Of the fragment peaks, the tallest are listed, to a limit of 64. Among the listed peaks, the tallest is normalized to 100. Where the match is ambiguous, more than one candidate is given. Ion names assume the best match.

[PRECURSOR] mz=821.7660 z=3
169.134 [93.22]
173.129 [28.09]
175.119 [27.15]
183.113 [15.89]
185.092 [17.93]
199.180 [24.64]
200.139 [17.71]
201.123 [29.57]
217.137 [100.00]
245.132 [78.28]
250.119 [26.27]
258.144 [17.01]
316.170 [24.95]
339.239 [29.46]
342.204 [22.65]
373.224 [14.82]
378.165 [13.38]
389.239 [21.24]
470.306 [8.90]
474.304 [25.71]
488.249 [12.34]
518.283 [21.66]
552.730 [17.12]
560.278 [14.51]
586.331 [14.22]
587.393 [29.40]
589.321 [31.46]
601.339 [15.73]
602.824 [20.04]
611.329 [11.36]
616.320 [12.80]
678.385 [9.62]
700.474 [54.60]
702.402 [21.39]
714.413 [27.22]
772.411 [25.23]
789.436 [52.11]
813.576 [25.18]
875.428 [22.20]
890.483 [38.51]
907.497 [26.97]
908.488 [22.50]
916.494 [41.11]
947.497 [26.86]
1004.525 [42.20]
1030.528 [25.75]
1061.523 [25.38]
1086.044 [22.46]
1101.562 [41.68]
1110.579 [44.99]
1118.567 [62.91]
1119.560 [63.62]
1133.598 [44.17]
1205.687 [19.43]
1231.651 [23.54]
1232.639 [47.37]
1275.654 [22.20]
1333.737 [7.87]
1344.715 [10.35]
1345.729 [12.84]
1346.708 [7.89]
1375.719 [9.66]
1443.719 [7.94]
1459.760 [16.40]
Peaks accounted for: 173.129 int SL-CO, 183.113 int SL-H2O, 201.123 int SL, 217.137 a2+, 245.132 b2+, 258.144 y2-H2O+, 316.170 b3+, 342.204 int DII, 373.224 int PFK, 389.239 y3+, 488.249 int PFKD, 518.283 y4+, 560.278 b10++, 589.321 y5+, 601.339 int PFKDI, 702.402 y6+, 714.413 int PFKDII, 772.411 y7-NH3+, 789.436 y7+, 890.483 y8+, 907.497 y16-H2O++, 916.494 y16++, 1004.525 b9+, 1086.044 b20-NH3++, 1118.567 y10+, 1119.560 b10+, 1231.651 y11+, 1232.639 b11+, 1345.729 b12+, 1459.760 b13+
Best match: LMASTQPFKDIINNTSLAELEK
Conf.: 99%
Formula: C108H179N27O36S
Monoisotopic mass: 2462.2727 Da
Mass error: +1.4 ppm
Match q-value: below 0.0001
Protein: Poly(A)-specific ribonuclease PARN (Parn, Q8VDG3)
Neutral mass: 2462.276 Da
Residues the ladder does not order: L1-M2, S4-Q6, P7-K9, L20-K22

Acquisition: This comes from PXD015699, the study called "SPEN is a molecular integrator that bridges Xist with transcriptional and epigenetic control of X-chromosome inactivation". Species of origin: Mus musculus. Sample conditions: material: nuclear extract; extract: GFP-trap immunoprecipitate. The peptides result from digestion with trypsin. The fragmentation method was HCD, and the measurements were made on Q Exactive HF-X.